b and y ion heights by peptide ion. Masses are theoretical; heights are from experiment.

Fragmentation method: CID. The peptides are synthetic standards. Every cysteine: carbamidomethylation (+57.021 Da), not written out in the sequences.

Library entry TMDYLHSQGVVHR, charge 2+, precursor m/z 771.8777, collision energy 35
233.095 2 b2
312.178 10 y2
348.122 15 b3
411.246 23 y3
460.246 21 y8++
510.315 5 y4
511.186 8 b4
516.789 7 y9++
567.336 30 y5
598.320 59 y10++
616.292 2 b11++
624.270 10 b5
655.834 43 y11++
684.822 1 b12++
695.395 24 y6
721.354 9 y12++
761.329 26 b6
782.427 79 y7
848.361 12 b7
919.486 100 y8
976.419 14 b8
1032.570 22 y9
1033.441 19 b9
1132.509 23 b10
1195.633 4 y10
1231.578 15 b11
1310.660 5 y11
1368.636 18 b12

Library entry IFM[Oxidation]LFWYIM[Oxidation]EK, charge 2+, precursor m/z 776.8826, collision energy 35
261.160 11 b2
276.155 5 y2
408.195 35 b3
423.191 51 y3
521.279 35 b4
536.275 51 y4
573.289 5 y8++
646.806 54 y9++
668.348 49 b5
699.338 100 y5
720.341 30 y10++
854.427 57 b6
885.417 97 y6
1017.490 38 b7
1032.486 81 y7
1130.574 46 b8
1145.570 32 y8
1277.610 11 b9
1292.605 22 y9
1406.652 19 b10

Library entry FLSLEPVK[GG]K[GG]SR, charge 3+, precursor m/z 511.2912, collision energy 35
261.160 16 b2
262.151 4 y2
348.192 2 b3
373.717 5 y4++
471.778 21 y6++
504.289 3 y3
536.299 5 y7++
590.318 2 b5
592.841 7 y8++
635.861 100 b9++
692.899 6 y10++
746.427 1 y4
786.440 1 b7
942.548 1 y6

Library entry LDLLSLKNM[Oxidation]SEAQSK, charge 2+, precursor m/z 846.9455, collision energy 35
342.202 9 b3
362.203 3 y3
433.241 9 y4
455.286 14 b4
455.700 8 y8++
519.748 5 y9++
522.792 2 b9++
542.318 9 b5
562.283 3 y5
566.308 2 b10++
576.290 3 y10++
619.806 9 y11++
630.829 22 b11++
649.315 9 y6
655.403 22 b6
666.347 9 b12++
676.348 19 y12++
730.377 16 b13++
732.890 100 y13++
773.893 17 b14++
783.497 38 b7
790.403 16 y14++
796.351 9 y7
897.540 5 b8
910.393 33 y8
1038.488 22 y9
1044.576 6 b9
1131.608 5 b10
1151.573 9 y10
1238.604 16 y11
1260.650 8 b11
1331.688 3 b12
1459.746 6 b13
1464.773 2 y13
1546.778 3 b14

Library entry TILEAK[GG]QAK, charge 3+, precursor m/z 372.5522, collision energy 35
215.139 13 b2
328.223 2 b3
330.195 3 y5++
346.208 1 y3
385.724 3 b6++
394.717 3 y6++
451.259 100 y7++
457.266 1 b4
507.801 2 y8++
659.383 4 y5

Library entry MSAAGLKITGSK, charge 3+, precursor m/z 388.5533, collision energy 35
146.087 2 y3++
219.080 4 b2
402.253 2 y8++
437.771 5 y9++
473.290 23 y10++
505.298 2 y5
516.806 100 y11++

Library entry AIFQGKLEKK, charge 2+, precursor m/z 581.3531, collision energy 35
185.128 5 b2
275.208 22 y2
332.197 4 b3
404.250 4 y3
415.758 2 y7++
460.255 3 b4
489.293 100 y8++
508.300 4 b9++
517.334 30 y4
545.835 11 y9++
645.429 8 y5
702.451 36 y6
758.456 9 b7
830.509 12 y7
887.499 43 b8
977.578 29 y8
1015.594 29 b9